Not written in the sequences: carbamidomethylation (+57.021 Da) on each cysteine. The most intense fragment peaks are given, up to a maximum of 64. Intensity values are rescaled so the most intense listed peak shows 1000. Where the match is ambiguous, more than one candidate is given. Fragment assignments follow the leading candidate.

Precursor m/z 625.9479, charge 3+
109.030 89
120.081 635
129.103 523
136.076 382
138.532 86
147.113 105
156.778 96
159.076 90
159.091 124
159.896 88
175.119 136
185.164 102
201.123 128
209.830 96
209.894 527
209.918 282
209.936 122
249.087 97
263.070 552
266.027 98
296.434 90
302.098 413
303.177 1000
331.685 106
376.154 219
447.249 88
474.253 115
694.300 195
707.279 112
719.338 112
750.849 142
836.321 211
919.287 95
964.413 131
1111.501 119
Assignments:
* 120.08 = F immonium
* 175.12 = y1
* 263.07 = b2
* 303.18 = y2
* 376.15 = b3
* 694.30 = y10²⁺
* 707.28 = y5
* 750.85 = y11²⁺
* 836.32 = y6
* 964.41 = y7
Match: M[Oxidation]DLLEFFKEECDQR (0.99)
Modified residues: oxidation on M1
Error: +2.1 ppm
Share of listed intensity explained: 44%
Bonds covered: 8 of 13

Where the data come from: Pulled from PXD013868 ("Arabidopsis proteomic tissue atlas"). Sample species: Arabidopsis thaliana. Digestion of the proteins employed trypsin. Acquired on Q Exactive HF with HCD.